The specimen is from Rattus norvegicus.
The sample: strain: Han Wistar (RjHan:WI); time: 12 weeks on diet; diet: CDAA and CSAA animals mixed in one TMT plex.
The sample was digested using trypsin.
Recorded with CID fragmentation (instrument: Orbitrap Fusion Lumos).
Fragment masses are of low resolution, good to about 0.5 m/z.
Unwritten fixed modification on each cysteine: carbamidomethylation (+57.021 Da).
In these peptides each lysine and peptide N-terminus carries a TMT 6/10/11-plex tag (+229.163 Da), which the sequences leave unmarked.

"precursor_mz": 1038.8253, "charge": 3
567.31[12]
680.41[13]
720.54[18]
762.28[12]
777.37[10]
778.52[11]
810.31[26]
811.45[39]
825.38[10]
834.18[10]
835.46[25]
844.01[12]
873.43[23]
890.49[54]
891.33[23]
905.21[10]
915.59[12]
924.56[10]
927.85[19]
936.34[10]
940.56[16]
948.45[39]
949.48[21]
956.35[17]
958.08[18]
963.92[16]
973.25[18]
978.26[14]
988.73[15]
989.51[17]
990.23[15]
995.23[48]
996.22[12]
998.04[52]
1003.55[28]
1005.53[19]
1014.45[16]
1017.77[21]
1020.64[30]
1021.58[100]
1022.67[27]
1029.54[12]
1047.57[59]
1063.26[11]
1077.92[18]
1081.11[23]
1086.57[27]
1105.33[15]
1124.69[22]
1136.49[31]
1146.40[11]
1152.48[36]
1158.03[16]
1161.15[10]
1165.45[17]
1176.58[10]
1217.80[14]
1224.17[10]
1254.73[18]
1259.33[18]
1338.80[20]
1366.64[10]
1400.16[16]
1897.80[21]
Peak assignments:
| m/z | ion |
|---|---|
| 811.45 | y8 |
| 924.56 | y9 +L |
| 1021.58 | y10 +P |
| 1217.80 | y12 +PV |
| 835.46 | b5 |
| 948.45 | b6 +L |
| 1005.53 | b7 +G |
| 1136.49 | b8 +M |
| 1366.64 | b10 +DD |
| 1897.80 | b15 |
| 998.04 | b16 2+ +P |
| 1047.57 | b17 2+ +V |
| 1152.48 | b19 2+ +PL |
| 1400.16 | b24 2+ |
| 1003.55 | y10-H2O |
| 825.38 | b13-H2O 2+ |
| 940.56 | b15-H2O 2+ |
| 1022.67 | y10 13C |
Best hit: TM(+15.99)LEDLGMDDEGDDDPVPLPNVNAAIL (90%)
Modifications: oxidation on M2 | Molecular formula: C129[13C]4H213N30[15N]O50S2 | Calculated mass: 3113.4624 Da | Error: -2.7 ppm | Matched intensity: 41% | Backbone bonds with an ion: 11 of 26 | Stretches of unproven order: T1-D5, E11-D15, P20-A24, A25-L27